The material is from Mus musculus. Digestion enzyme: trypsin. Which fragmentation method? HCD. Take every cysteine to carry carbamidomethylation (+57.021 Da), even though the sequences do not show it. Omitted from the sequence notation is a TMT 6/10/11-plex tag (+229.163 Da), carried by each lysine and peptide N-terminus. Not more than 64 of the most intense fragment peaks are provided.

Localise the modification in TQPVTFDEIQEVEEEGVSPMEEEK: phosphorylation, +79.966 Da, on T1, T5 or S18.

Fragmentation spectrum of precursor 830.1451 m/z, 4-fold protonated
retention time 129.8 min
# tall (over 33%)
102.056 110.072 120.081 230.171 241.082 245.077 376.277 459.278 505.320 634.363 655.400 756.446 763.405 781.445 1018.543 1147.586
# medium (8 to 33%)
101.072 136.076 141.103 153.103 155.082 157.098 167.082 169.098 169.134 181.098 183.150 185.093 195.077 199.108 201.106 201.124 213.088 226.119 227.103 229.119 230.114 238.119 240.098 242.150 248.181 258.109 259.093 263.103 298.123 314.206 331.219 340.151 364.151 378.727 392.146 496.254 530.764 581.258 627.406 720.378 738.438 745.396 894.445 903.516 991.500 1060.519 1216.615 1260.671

S18 accounts for b5 at 756.446, b7 at 1018.543 and b8 at 1147.586, which T5 cannot do. The fragment evidence, b2 at 459.278, b4 at 655.400 and b8 at 1147.586, agrees with S18 but not with T1. Result: site S18, TQPVTFDEIQEVEEEGVS[+79.9663]PMEEEK.

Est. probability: 99%
Peaks accounted for:
* 101.072 = imm Q
* 102.056 = imm E
* 120.081 = imm F
* 157.098 = internal GV
* 201.124 = internal VT
* 226.119 = internal QP
* 229.119 = internal EV
* 230.114 = internal QE-CO
* 230.171 = tag ion
* 240.098 = internal QE-H2O
* 241.082 = internal EE-H2O
* 242.150 = internal IQ
* 245.077 = internal DE
* 258.109 = internal QE
* 259.093 = internal EE
* 263.103 = internal FD
* 331.219 = b1
* 364.151 = internal TFD
* 376.277 = y1
* 392.146 = internal FDE
* 459.278 = b2
* 496.254 = y6 2+
* 505.320 = y2
* 530.764 = y7-H3PO4 2+
* 627.406 = a4
* 634.363 = y3
* 655.400 = b4
* 738.438 = b5-H2O
* 745.396 = y4-H2O
* 756.446 = b5
* 763.405 = y4
* 894.445 = y5
* 903.516 = b6
* 991.500 = y6
* 1018.543 = b7
* 1060.519 = y7-H3PO4
* 1147.586 = b8
* 1216.615 = y9-H3PO4
* 1260.671 = b9